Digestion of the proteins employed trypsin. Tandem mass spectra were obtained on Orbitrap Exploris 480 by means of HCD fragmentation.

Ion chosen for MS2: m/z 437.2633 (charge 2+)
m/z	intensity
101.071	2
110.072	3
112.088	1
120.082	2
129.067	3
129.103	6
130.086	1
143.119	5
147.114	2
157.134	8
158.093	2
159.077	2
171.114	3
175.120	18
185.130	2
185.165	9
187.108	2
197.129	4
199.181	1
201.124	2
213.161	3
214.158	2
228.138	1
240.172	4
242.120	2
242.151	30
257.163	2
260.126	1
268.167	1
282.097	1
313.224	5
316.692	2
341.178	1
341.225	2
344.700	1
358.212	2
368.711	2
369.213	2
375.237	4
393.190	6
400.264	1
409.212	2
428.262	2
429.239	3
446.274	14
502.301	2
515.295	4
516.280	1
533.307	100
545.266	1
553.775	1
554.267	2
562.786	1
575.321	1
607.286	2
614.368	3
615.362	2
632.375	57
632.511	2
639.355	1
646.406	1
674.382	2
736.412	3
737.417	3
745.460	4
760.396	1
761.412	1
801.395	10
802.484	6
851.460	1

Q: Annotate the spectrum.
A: 175.120 = y1; 375.237 = y3; 446.274 = y4; 533.307 = y5; 632.375 = y6; 316.692 = y6²⁺; 745.460 = y7; 802.484 = y8; 129.067 = b2; 242.151 = b3; 158.093 = y1-NH3; 257.163 = y2-NH3; 358.212 = y3-NH3; 515.295 = y5-H2O; 516.280 = y5-NH3; 614.368 = y6-H2O; 101.071 = a2; 214.158 = a3; 428.262 = p-H2O²⁺; 143.119 = GL-CO internal; 159.077 = SA internal; 171.114 = GL internal; 185.165 = LV-CO internal; 187.108 = VS internal; 201.124 = TV internal; 213.161 = LV internal; 260.126 = SAT internal; 112.088 = R-NH3 immonium

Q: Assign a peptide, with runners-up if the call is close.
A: AGLVSATVR, 99%

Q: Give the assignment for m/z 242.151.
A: The signal at m/z 242.151 is annotated b3: the first 3 residues (AGL), charge 1+.